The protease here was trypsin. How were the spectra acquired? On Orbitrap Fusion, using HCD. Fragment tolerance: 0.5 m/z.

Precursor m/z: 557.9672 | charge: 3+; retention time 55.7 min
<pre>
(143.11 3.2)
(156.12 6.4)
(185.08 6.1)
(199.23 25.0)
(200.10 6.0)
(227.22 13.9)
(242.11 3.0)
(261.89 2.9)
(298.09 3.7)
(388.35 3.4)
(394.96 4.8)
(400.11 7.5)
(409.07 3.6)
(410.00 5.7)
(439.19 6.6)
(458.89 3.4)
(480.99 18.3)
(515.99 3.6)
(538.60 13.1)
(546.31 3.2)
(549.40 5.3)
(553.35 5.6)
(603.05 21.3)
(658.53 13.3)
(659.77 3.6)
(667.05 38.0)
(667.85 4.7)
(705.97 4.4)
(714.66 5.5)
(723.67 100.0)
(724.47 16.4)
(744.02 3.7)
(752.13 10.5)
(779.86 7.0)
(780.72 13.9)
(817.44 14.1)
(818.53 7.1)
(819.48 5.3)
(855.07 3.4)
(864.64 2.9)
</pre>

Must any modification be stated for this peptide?
None to report.

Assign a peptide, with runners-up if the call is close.
  LLLQEDGDRMIAAAR: very strong

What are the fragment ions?
723.67 (y13^2+) | 667.05 (y12^2+) | 199.23 (a2) | 603.05 (y11^2+) | 480.99 (y9^2+) | 227.22 (b2) | 538.60 (y10^2+) | 779.86 (y14^2+) | 394.96 (y7^2+) | 388.35 (y4)

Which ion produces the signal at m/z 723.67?
m/z 723.67 represents y13^2+, namely the last 13 residues (LQEDGDRMIAAAR), charge 2+.

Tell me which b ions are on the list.
b2.

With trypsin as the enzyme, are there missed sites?
Missed cleavages: 1; C-terminal to R9.

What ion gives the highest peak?
Ion: y13^2+. m/z: 723.67. Corresponds to the last 13 residues (LQEDGDRMIAAAR), charge 2+.